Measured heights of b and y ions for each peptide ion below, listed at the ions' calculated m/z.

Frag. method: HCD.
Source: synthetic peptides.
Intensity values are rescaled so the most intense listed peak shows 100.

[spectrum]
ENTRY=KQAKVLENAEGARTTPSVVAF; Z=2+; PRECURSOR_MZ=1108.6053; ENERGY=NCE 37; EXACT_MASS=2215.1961
166.0863 | 15 y1
237.1234 | 17 y2
257.1608 | 37 b2
328.1979 | 65 b3
456.2929 | 54 b4
555.3613 | 31 b5
619.3450 | 13 y6
668.4454 | 17 b6
797.4880 | 12 b7
799.4365 | 8 b15++
891.4789 | 15 b17++
911.5309 | 6 b8
941.0131 | 21 b18++
982.5680 | 8 b9
990.5472 | 15 b19++
1026.0658 | 13 b20++
1105.6000 | 79 y11
1234.6426 | 29 y12
1305.6797 | 40 y13
1419.7227 | 71 y14
1548.7653 | 62 y15
1661.8494 | 100 y16
1760.9177 | 44 y17
1889.0127 | 12 y18
1960.0498 | 12 y19

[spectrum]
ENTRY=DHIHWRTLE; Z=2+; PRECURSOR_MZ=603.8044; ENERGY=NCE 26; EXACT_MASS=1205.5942
148.0604 | 20 y1
253.0931 | 83 b2
261.1445 | 5 y2
362.1922 | 3 y3
366.1772 | 52 b3
423.2119 | 5 b6++
473.7357 | 10 b7++
477.7614 | 10 y7++
503.2361 | 24 b4
518.2933 | 11 y4
530.2778 | 37 b8++
546.2909 | 66 y8++
704.3726 | 42 y5
841.4315 | 100 y6
946.4642 | 3 b7
954.5156 | 44 y7

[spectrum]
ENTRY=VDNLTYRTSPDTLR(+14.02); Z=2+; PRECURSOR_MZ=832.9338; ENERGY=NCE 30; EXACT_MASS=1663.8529
189.1346 | 17 y1
215.1026 | 2 b2
329.1456 | 7 b3
403.2664 | 40 y3
442.2296 | 1 b4
480.2671 | 1 y8++
543.2773 | 1 b5
561.7988 | 3 y9++
612.3226 | 1 y10++
615.3461 | 5 y5
668.8646 | 1 y11++
702.3781 | 4 y6
725.8860 | 100 y12++
803.4258 | 7 y7
862.4418 | 3 b7
963.4894 | 1 b8
1050.5215 | 4 b9
1262.6012 | 29 b11
1363.6488 | 3 b12
1476.7329 | 6 b13

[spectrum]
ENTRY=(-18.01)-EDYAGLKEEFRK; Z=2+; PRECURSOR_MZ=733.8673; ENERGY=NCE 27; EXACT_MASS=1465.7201
147.1128 | 5 y1
303.2139 | 8 y2
390.1296 | 40 b3
418.7349 | 12 y6++
450.2823 | 45 y3
461.1667 | 50 b4
475.2769 | 14 y7++
503.7876 | 50 y8++
518.1882 | 100 b5
539.3062 | 36 y9++
579.3250 | 29 y4
620.8379 | 100 y10++
631.2722 | 13 b6
660.8146 | 45 b11++
678.3513 | 1 y11++
708.3675 | 82 y5
836.4625 | 68 y6
888.4098 | 13 b8
949.5466 | 12 y7
1006.5680 | 28 y8
1017.4524 | 17 b9
1077.6051 | 5 y9
1164.5208 | 1 b10
1320.6219 | 2 b11

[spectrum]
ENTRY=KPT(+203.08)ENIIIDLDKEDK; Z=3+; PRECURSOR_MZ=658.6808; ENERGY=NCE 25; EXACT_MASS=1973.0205
147.1128 | 11 y1
226.1550 | 7 b2
260.1423 | 7 y4++
262.1397 | 30 y2
374.1978 | 15 y6++
391.1823 | 2 y3
431.7113 | 15 y7++
443.7295 | 10 b6++
488.2533 | 29 y8++
500.2715 | 6 b7++
519.2773 | 17 y4
544.7953 | 12 y9++
601.3373 | 2 y10++
614.3270 | 2 b9++
634.3043 | 19 y5
658.3588 | 35 y11++
747.3883 | 28 y6
856.9513 | 28 b13++
862.4153 | 63 y7
914.4647 | 13 b14++
923.4700 | 15 y14++
975.4993 | 100 y8
999.5357 | 24 b7
1088.5834 | 14 y9
1112.6198 | 5 b8
1227.6467 | 3 b9

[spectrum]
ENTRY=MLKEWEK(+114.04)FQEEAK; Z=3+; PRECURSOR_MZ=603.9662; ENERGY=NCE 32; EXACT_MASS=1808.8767
147.1128 | 57 y1
218.1499 | 56 y2
245.1318 | 24 b2
347.1925 | 17 y3
373.2268 | 7 b3
376.1847 | 4 y6++
476.2351 | 44 y4
497.2536 | 15 y7++
502.2694 | 26 b4
530.2682 | 10 b7++
561.7749 | 2 y8++
654.8146 | 8 y9++
688.3487 | 16 b5
719.3359 | 5 y10++
732.3530 | 3 b10++
751.3621 | 100 y6
783.3834 | 84 y11++
817.3913 | 20 b6
839.9254 | 53 y12++
993.5000 | 25 y7
1059.5292 | 4 b7
1122.5426 | 11 y8
1206.5975 | 2 b8
1308.6219 | 14 y9
1437.6644 | 10 y10